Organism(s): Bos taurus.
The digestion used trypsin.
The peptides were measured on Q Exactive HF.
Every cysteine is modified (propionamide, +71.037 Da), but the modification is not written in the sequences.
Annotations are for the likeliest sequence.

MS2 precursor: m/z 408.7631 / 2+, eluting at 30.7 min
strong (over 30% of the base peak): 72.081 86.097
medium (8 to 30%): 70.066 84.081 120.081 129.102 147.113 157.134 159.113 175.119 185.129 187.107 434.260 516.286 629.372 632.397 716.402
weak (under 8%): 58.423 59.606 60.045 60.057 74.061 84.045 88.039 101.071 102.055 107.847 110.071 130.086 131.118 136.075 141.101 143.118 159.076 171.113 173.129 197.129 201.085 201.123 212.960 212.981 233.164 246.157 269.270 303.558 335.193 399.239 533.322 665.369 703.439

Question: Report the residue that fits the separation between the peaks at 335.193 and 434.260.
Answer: Spacing 99.067 -> valine (V), residue mass 99.068.

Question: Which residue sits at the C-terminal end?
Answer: K (lysine).

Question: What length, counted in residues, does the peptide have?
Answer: Number of residues: 8.

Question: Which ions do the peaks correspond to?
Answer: 147.113 [y1 +K], 335.193 [y3 +ST], 434.260 [y4 +V], 533.322 [y5 +V], 632.397 [y6 +V], 703.439 [y7 +A], 185.129 [b2 +LA], 129.102 [y1-H2O], 130.086 [y1-NH3], 157.134 [a2], 143.118 [int(AV-CO)], 159.113 [int(VS-CO)], 171.113 [int(AV)], 187.107 [int(VS)], 60.045 [imm(S)], 72.081 [imm(V)], 74.061 [imm(T)], 84.081 [imm(K-NH3)], 86.097 [imm(L/I)]

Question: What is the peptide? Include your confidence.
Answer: LAVVVSTK - 0.99

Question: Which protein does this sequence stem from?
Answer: Retinol dehydrogenase 13 (RDH13, A0AAA9SGR5), residues 205 to 212.

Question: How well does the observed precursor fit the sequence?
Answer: Theoretical m/z = 408.7631, thus error = 0.0 ppm.

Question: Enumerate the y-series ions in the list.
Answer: y1, y3, y4, y5, y6 and y7.